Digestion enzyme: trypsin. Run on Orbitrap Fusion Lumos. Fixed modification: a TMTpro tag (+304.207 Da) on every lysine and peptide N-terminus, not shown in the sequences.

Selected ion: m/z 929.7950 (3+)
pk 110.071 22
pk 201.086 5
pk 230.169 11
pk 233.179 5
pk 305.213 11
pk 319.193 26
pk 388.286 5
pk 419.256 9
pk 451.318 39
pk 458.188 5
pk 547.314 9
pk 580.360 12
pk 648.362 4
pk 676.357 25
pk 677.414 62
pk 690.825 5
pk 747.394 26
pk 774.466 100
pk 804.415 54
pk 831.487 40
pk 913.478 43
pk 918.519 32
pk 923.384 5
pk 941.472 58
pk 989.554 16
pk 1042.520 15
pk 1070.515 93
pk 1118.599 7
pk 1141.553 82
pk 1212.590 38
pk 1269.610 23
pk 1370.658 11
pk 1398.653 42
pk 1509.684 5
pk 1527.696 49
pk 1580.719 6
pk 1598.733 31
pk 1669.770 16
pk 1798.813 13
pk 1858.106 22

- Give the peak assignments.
  y4 (774.466), b7 (1070.515), b8 (1141.553), y3 (677.414), b6 (941.472), b5 (804.415), b12 (1527.696), a6 (913.478), b11 (1398.653), y5 (831.487), y1 (451.318), b9 (1212.590), y6 (918.519), b13 (1598.733), b4 (747.394), b3 (676.357), b10 (1269.610), imm. H (110.071), y7 (989.554), b14 (1669.770), a7 (1042.520), b15 (1798.813), y2 (580.360), a11 (1370.658), cleaved tag (305.213), b2 (547.314), b1 (419.256), y8 (1118.599), b13-H2O (1580.719), EA internal (201.086), b12-H2O (1509.684), b11-H2O++ (690.825), a3 (648.362)

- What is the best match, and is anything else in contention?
  NQEAGHEAAGEEAAEASGPPEK
Match probability: 99%